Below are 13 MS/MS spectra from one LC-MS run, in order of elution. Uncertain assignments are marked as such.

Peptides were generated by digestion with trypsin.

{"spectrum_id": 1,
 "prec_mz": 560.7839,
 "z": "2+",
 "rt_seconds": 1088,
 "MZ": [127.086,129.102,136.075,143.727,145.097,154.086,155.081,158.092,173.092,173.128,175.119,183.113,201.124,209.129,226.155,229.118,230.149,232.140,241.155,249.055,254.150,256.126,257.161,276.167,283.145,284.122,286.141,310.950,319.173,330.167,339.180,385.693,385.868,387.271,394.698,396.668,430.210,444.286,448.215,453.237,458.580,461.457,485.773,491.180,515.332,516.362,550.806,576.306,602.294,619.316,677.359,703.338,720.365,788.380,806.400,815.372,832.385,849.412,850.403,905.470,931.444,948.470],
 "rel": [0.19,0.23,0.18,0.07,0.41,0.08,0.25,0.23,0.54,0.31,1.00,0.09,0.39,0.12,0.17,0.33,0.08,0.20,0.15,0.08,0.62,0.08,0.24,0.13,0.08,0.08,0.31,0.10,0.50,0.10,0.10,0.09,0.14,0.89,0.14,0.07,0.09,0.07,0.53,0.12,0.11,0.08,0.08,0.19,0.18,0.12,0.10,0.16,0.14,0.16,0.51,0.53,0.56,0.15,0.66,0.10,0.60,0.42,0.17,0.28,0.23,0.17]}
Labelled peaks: 175.119 y1, 254.150 b3-H2O, 832.385 y7-NH3, 720.365 y6, 173.092 b2, 448.215 y4, 703.338 y6-NH3, 319.173 y3, 849.412 y7, 145.097 a2, 201.124 int TV, 229.118 int VE, 173.128 int TV-CO, 155.081 b2-H2O, 158.092 y1-NH3, 931.444 y8-NH3, 232.140 y2, 948.470 y8, 619.316 y5, 602.294 y5-NH3, 330.167 int TVE, 183.113 int TV-H2O, 430.210 y4-H2O
Candidate sequences:
- ATVETK[Carbamyl]ESGR	0.90
PTMs: carbamylation on K6 | Protein: DNA gyrase subunit A (gyrA, A0A918UL04)

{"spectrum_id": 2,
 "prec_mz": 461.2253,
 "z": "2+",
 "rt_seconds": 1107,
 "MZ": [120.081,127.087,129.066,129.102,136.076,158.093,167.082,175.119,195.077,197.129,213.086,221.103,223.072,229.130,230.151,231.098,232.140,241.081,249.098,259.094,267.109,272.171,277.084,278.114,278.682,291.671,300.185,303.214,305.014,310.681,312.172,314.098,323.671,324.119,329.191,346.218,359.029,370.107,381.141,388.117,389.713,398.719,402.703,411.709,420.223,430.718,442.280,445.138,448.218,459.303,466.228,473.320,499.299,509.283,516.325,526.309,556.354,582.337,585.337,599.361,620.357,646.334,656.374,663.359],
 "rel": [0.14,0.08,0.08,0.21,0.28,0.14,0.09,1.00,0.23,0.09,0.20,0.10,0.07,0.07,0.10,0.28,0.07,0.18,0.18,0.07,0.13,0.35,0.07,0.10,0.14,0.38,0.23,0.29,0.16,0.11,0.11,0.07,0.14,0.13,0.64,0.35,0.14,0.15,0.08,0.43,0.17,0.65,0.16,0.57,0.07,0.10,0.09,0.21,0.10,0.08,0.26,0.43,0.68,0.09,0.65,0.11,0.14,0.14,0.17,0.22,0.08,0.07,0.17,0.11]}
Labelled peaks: 175.119 y1, 499.299 y4-NH3, 516.325 y4, 329.191 y2-NH3, 388.117 b3-H2O, 346.218 y2, 231.098 a2, 599.361 y5-CH4SO, 445.138 b4-H2O, 241.081 b2-H2O, 158.093 y1-NH3, 323.671 y5-NH3++, 663.359 y5, 442.280 y3-NH3, 459.303 y3, 259.094 b2, 646.334 y5-NH3
Candidate sequences:
- EEM[Oxidation]GIK[Carbamyl]R	0.90
PTMs: oxidation on M3 and carbamylation on K6 | Protein: Carbamoyl-phosphate synthase (Glutamine-hydrolyzing) (carB, A0A918PU67)

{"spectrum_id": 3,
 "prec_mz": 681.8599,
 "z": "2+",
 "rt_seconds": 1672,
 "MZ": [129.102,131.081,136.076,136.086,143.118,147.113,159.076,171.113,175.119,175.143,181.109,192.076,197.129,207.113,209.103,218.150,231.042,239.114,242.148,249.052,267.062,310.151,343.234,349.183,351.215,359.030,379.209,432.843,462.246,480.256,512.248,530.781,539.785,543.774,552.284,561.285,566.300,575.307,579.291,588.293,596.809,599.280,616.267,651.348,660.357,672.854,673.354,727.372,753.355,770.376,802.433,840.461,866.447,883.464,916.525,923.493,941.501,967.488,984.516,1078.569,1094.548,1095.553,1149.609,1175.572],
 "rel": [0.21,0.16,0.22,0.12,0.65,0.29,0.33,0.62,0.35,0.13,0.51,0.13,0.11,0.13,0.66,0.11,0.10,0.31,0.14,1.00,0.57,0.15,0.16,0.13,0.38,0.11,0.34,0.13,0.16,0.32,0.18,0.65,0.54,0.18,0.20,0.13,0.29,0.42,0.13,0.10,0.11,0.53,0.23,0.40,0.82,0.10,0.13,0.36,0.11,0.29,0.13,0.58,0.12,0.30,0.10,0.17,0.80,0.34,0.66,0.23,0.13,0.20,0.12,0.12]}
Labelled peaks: 984.516 y8, 143.118 a2, 171.113 b2, 599.280 y5, 351.215 a4, 175.119 y1, 967.488 y8-NH3, 379.209 b4, 480.256 b5, 883.464 y7, 770.376 y6, 136.076 immonium Y, 552.284 y9-H2O++, 512.248 y4, 462.246 b5-H2O, 310.151 int AHT, 242.148 b3, 561.285 y9++, 673.354 precursor-H2O++ 13C, 349.183 y3, 1175.572 y10-NH3, 596.809 y10++, 753.355 y6-NH3, 672.854 precursor-H2O++, 588.293 y10-NH3++
Candidate sequences:
- AVAHTLK[Carbamyl]SYSSR	0.85
PTMs: carbamylation on K7 | Protein: Aminopeptidase (pepN, A0A918UL91)

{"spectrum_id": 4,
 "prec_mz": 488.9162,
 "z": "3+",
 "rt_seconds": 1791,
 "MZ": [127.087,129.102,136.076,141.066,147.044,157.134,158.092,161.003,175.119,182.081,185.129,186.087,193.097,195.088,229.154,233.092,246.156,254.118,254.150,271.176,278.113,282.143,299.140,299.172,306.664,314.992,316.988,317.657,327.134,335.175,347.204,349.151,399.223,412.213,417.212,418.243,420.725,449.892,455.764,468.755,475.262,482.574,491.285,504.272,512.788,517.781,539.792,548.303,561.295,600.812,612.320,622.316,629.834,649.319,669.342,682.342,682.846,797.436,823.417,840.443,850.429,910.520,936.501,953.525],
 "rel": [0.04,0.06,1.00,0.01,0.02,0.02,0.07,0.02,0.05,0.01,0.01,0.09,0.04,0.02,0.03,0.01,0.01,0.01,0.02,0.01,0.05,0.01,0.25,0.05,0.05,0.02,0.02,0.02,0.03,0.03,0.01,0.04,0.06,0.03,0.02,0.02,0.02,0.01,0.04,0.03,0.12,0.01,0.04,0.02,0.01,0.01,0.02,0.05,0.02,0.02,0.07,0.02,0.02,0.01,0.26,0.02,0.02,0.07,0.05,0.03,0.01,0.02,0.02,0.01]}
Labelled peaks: nothing assigned
Candidate sequences: unknown

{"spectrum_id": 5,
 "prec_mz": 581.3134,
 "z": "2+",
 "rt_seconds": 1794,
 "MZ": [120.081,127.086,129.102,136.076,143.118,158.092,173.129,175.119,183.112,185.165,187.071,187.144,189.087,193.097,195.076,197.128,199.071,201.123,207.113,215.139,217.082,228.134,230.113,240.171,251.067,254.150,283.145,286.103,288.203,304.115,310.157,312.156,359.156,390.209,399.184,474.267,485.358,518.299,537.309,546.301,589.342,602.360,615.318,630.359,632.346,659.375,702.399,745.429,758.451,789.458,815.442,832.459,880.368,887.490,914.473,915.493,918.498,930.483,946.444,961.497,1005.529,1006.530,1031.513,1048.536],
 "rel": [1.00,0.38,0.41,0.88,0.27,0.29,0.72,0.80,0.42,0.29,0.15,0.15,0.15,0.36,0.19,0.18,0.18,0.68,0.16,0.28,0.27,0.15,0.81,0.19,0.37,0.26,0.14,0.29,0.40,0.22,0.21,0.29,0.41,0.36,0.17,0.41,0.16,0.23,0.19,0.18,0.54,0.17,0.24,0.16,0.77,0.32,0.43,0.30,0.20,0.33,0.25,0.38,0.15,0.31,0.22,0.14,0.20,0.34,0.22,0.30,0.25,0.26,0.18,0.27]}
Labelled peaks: 175.119 y1, 632.346 y5, 173.129 a2, 201.123 b2, 183.112 b2-H2O, 832.459 y7, 390.209 y3, 745.429 y6, 961.497 y8, 158.092 y1-NH3, 312.156 b3-H2O, 286.103 int SES-H2O, 1048.536 y9, 815.442 y7-NH3, 615.318 y5-NH3, 304.115 int SES, 1031.513 y9-NH3, 399.184 b4-H2O
Candidate sequences:
- ISESIAK[Carbamyl]TNR	0.80

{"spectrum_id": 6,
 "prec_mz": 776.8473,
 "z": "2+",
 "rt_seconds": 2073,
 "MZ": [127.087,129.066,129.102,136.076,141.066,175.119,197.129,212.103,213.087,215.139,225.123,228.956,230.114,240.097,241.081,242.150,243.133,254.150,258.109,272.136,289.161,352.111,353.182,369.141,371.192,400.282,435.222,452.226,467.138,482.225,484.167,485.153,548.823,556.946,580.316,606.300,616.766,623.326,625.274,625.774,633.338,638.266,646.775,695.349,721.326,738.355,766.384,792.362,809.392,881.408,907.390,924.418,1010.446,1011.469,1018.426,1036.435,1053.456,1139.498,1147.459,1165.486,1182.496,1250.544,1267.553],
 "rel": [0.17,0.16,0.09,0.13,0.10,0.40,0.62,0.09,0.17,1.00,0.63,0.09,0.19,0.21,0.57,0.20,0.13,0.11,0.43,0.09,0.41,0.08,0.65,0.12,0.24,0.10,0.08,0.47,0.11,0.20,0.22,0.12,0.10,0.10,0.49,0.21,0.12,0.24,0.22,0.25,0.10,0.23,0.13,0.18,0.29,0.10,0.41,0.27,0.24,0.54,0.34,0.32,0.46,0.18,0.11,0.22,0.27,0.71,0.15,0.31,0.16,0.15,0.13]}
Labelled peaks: 215.139 a2, 353.182 b3-H2O, 225.123 b2-H2O, 452.226 y3, 258.109 int QE, 289.161 y2, 175.119 y1, 907.390 y7-NH3, 924.418 y7, 1165.486 y9-NH3, 721.326 y5-NH3, 792.362 y6-NH3, 1053.456 y8, 371.192 b3, 623.326 y4, 809.392 y6, 1036.435 y8-NH3, 240.097 int QE-H2O, 606.300 y4-NH3, 482.225 b4-H2O, 242.150 int LQ, 230.114 int QE-CO, 1182.496 y9, 243.133 b2, 646.775 y10-H2O++, 136.076 immonium Y, 738.355 y5, 272.136 y2-NH3
Candidate sequences:
- ELQEEDADK[Carbamyl]YNR	0.90
PTMs: carbamylation on K9 | Protein: Ribosomal protein L5 (PTSG_07253, F2UEH8)

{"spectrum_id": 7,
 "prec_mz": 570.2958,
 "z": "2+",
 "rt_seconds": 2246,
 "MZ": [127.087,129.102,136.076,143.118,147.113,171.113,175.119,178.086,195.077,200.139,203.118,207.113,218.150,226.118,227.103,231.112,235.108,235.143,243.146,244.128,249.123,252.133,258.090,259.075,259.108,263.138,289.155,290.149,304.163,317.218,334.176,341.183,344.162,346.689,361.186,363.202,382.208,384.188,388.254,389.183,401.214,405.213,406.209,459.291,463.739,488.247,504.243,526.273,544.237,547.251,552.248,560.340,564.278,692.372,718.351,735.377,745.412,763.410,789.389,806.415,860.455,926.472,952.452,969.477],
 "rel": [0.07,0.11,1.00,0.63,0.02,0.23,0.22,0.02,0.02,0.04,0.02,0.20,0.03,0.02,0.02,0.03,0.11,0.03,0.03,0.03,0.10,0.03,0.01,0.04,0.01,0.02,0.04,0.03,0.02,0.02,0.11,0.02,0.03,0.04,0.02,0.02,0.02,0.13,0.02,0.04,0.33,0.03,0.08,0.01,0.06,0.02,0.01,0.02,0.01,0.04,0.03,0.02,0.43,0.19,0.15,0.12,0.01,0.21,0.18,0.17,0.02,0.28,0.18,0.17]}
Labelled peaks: 136.076 immonium Y, 143.118 a2, 564.278 y4, 401.214 y3, 171.113 b2, 175.119 y1, 207.113 int YA-CO, 789.389 y6-NH3, 952.452 y7-NH3, 806.415 y6, 969.477 y7, 718.351 y5-NH3, 384.188 y3-NH3, 735.377 y5, 235.108 int YA, 334.176 b3, 406.209 int YAK[Carbamyl], 547.251 y4-NH3, 235.143 int VY-CO, 405.213 b4, 243.146 int AK[Carbamyl], 263.138 int VY, 304.163 y2, 227.103 int PE, 361.186 b6-H2O++
Candidate sequences:
- AVYAK[Carbamyl]YPER	0.90
PTMs: carbamylation on K5

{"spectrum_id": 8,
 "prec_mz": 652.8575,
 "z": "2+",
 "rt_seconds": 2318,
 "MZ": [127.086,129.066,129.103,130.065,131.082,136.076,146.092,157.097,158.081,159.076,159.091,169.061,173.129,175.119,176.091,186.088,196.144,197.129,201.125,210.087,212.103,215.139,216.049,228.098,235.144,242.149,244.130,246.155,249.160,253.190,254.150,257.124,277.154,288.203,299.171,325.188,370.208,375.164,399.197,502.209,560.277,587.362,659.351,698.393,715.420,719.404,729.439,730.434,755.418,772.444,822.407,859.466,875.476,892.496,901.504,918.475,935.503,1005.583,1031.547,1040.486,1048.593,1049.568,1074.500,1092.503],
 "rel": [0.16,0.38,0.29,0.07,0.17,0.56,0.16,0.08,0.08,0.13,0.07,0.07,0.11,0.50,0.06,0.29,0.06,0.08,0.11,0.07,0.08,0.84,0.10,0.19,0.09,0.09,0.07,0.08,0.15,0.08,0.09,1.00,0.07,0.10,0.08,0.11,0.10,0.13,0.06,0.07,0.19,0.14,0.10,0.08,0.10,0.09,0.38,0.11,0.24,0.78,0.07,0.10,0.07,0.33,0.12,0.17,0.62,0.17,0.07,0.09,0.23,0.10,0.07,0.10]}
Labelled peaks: 257.124 b3, 772.444 y6, 935.503 y7, 136.076 immonium Y, 175.119 y1, 129.066 b2, 186.088 int GQ, 755.418 y6-NH3, 1048.593 y8, 918.475 y7-NH3, 249.160 int LY-CO, 587.362 y4, 288.203 y2, 715.420 y5, 370.208 b4, 242.149 int QL, 299.171 int GQL, 698.393 y5-NH3, 277.154 int LY
Candidate sequences:
- AGQLYGQQK[Carbamyl]IR	0.90
PTMs: carbamylation on K9

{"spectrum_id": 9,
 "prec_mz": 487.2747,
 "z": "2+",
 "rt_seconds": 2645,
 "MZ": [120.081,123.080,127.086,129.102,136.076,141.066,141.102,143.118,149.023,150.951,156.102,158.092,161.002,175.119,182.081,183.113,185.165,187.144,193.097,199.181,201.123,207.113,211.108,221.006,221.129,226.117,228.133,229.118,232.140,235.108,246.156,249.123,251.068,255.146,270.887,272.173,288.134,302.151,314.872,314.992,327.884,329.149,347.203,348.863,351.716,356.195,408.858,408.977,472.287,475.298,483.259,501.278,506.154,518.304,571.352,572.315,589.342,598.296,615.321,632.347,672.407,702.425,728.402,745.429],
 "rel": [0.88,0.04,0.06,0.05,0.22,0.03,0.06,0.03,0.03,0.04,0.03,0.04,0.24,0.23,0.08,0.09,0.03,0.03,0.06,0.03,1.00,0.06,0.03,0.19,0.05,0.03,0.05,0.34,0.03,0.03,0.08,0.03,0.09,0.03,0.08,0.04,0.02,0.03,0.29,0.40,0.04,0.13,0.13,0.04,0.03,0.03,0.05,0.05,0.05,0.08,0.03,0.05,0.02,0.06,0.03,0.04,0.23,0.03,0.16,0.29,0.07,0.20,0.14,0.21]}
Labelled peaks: 201.123 a2, 229.118 b2, 632.347 y5, 175.119 y1, 745.429 y6, 615.321 y5-NH3, 347.203 y3, 246.156 y2, 518.304 y4, 501.278 y4-NH3, 158.092 y1-NH3, 211.108 b2-H2O
Candidate sequences:
- DLLNK[Carbamyl]TAR	0.90
PTMs: carbamylation on K5 | Protein: glutamine--tRNA ligase (PTSG_02371, F2U204)

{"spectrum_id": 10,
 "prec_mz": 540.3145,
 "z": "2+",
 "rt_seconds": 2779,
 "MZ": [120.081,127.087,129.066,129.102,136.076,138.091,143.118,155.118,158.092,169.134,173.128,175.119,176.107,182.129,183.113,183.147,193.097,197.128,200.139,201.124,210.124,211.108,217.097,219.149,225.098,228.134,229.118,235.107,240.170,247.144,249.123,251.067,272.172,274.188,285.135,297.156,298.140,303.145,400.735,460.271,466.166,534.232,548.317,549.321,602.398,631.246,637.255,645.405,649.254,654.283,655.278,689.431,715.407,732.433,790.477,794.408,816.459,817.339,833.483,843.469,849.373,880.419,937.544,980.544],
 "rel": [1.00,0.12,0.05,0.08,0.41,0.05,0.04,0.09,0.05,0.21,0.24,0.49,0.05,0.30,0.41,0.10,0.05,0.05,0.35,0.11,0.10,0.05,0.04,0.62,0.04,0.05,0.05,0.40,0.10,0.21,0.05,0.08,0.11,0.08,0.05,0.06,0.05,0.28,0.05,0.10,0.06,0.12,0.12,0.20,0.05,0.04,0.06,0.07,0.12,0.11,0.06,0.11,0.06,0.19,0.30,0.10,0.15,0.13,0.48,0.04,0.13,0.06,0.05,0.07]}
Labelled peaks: 120.081 immonium F, 219.149 a2, 175.119 y1, 833.483 y7, 247.144 b2, 732.433 y6, 816.459 y7-NH3, 274.188 y2, 645.405 y5, 980.544 y8, 715.407 y6-NH3, 158.092 y1-NH3
Candidate sequences:
- VFTSSK[Carbamyl]LVR	0.85
PTMs: carbamylation on K6 | Protein: Uncharacterized protein (GCM10007049_28510, A0A918Q722)

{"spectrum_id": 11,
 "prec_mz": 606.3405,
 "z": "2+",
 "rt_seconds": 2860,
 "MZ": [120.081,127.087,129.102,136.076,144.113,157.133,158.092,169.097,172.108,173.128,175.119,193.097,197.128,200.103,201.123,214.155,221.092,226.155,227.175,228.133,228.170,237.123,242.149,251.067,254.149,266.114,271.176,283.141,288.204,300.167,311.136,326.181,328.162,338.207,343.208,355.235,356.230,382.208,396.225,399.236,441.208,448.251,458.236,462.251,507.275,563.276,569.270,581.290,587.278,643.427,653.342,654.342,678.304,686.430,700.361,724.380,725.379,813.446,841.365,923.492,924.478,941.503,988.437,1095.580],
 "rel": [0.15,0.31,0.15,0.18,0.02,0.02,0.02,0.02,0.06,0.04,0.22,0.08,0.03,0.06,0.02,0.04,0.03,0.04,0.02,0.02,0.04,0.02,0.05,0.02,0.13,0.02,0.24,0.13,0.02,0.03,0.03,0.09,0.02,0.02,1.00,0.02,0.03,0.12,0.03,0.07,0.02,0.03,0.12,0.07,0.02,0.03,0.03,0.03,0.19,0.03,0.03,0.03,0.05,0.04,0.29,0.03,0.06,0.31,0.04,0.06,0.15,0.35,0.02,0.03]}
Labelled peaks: 343.208 y3, 941.503 y8, 813.446 y7, 700.361 y6, 271.176 b2, 175.119 y1, 587.278 y5, 924.478 y8-NH3, 254.149 b2-NH3, 382.208 b3-NH3, 458.236 y4, 326.181 y3-NH3, 462.251 y8-H2O++, 399.236 b3, 923.492 y8-H2O, 242.149 int QL, 214.155 int QL-CO, 300.167 int K[Carbamyl]Q, 1095.580 y9-NH3, 569.270 y5-H2O, 355.235 int QLL, 441.208 y4-NH3, 169.097 int PA, 158.092 y1-NH3, 227.175 int LL
Candidate sequences:
- VK[Carbamyl]QLLEDPAR	0.90
PTMs: carbamylation on K2 | Protein: Dihydrolipoyllysine-residue succinyltransferase component of 2-oxoglutarate dehydrogenase complex (sucB, A0A918UN83)

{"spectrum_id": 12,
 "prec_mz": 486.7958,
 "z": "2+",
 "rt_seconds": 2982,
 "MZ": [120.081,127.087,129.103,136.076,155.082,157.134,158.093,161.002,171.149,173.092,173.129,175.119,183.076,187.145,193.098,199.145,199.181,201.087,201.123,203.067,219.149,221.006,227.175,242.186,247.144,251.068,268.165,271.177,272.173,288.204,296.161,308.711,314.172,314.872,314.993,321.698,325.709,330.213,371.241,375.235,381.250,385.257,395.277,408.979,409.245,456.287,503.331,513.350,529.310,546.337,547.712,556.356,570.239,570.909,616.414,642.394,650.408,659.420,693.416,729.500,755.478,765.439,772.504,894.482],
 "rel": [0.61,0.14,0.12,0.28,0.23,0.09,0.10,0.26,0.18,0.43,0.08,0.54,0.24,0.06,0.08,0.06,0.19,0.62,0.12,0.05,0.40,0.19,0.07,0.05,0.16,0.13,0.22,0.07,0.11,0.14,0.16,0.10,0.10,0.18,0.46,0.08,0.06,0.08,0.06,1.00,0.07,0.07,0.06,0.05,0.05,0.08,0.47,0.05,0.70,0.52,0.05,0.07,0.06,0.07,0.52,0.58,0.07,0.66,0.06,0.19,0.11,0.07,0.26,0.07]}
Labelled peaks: 375.235 y3, 529.310 y4-NH3, 659.420 y5, 201.087 b2, 642.394 y5-NH3, 175.119 y1, 546.337 y4, 173.092 a2, 772.504 y6, 183.076 b2-H2O, 199.181 int IL-CO, 296.161 b3-H2O, 288.204 y2, 201.123 int SI, 755.478 y6-NH3, 158.093 y1-NH3, 314.172 b3, 330.213 y5++, 321.698 y5-NH3++, 173.129 int SI-CO, 271.177 y2-NH3, 227.175 int IL, 409.245 b4-H2O
Candidate sequences:
- EAILK[Carbamyl]SIR	0.85
PTMs: carbamylation on K5

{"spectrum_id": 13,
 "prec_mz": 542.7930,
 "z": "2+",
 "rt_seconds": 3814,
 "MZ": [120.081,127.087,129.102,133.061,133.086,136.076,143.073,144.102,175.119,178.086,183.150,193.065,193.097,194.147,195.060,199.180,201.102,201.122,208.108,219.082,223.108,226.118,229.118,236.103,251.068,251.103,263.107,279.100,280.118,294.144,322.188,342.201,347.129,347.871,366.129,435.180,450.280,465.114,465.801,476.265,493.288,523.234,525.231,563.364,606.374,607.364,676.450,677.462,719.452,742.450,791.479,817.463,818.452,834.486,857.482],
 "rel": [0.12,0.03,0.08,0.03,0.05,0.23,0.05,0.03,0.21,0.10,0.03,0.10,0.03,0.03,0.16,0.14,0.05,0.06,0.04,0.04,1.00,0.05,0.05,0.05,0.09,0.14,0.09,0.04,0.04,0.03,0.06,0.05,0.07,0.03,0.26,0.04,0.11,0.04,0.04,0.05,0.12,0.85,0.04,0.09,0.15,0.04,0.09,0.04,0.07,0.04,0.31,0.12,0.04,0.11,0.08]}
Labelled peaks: 223.108 a2, 366.129 b3, 136.076 immonium Y, 175.119 y1, 606.374 y4, 251.103 b2, 817.463 y6-NH3, 120.081 immonium F, 493.288 y3, 834.486 y6, 719.452 y5, 322.188 y2, 201.122 int DL-CO, 229.118 int DL, 342.201 int DLI, 476.265 y3-NH3, 279.100 int YD
Candidate sequences:
- SYDLIK[Carbamyl]FR	0.90
PTMs: carbamylation on K6